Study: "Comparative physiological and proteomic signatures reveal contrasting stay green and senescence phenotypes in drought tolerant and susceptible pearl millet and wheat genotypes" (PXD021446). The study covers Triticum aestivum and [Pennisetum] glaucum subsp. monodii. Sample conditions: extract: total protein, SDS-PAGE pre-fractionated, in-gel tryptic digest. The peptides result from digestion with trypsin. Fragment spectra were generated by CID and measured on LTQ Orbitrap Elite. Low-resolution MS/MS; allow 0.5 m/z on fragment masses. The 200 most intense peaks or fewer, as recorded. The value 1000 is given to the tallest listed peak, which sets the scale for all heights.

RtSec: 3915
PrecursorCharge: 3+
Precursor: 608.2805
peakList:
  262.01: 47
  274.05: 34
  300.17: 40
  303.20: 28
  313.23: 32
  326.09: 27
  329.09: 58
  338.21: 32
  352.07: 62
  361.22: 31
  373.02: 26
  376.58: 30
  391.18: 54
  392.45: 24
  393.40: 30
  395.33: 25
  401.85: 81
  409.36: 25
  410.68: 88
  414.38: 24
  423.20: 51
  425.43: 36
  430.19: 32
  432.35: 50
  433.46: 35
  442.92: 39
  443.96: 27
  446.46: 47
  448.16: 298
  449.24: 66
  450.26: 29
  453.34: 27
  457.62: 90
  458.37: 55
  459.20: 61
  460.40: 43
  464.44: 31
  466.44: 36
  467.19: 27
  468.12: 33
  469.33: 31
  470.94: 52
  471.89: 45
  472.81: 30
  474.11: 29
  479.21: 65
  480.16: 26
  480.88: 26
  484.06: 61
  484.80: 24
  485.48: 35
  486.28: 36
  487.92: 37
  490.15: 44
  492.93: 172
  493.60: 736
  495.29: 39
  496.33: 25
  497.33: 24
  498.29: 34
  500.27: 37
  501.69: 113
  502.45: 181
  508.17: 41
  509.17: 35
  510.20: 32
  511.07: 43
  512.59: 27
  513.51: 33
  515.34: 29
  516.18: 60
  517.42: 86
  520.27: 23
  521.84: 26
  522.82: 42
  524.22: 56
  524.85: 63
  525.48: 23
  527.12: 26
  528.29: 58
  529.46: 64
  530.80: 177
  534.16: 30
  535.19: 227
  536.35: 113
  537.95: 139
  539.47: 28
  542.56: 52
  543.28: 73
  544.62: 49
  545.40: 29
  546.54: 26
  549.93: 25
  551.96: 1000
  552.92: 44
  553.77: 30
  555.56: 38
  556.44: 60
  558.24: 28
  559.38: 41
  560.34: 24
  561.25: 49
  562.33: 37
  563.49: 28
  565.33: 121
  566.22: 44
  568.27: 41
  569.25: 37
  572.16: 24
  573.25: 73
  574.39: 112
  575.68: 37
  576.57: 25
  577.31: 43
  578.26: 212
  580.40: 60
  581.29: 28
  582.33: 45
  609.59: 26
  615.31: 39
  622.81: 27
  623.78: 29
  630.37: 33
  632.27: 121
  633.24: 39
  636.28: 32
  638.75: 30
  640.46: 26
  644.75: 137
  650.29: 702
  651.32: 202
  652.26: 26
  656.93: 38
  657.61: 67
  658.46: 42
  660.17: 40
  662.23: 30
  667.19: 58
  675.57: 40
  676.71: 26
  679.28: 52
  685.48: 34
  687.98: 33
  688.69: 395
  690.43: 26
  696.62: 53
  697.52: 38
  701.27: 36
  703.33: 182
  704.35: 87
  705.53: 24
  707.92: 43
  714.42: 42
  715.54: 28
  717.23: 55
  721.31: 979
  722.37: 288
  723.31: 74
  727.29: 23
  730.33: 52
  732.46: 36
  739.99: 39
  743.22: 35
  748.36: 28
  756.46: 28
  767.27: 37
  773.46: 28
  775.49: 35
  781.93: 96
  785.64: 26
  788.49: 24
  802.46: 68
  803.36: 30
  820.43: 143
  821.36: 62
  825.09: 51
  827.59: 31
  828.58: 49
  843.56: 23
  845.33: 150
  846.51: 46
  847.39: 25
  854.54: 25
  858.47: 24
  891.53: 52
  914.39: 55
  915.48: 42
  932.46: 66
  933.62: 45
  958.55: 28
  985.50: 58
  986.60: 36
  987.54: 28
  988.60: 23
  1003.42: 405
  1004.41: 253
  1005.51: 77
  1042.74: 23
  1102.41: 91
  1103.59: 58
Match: IGEK[Carbamyl]GEGMSAVADSGESR - 0.70; or [Carbamyl]-IGEKGEGMSAVADSGESR - 0.15
Precursor neutral mass: 1821.820 Da
Annotated peaks (top candidate): b11++ = 551.96 | y7 = 721.31 | b10-H2O++ or b10-NH3++ = 493.60 | y6 = 650.29 | b10 = 1003.42 | b14++ = 688.69 | y4 = 448.16 | y7 isotope = 722.37 | b10 isotope = 1004.41 | y5 = 535.19 | b12-H2O++ = 578.26 | y6 isotope = 651.32 | y7-H2O = 703.33 | b10++ = 502.45 | b8 = 845.33 | y8 = 820.43 | b13++ = 644.75 | y6-H2O = 632.27 | b11 = 1102.41 | y8++ = 410.68 | y7-H2O isotope = 704.35 | y4 isotope = 449.24 | y8 isotope = 821.36 | b11 isotope = 1103.59 | b5 = 528.29 | y3 = 391.18 | b8 isotope = 846.51 | b3 = 300.17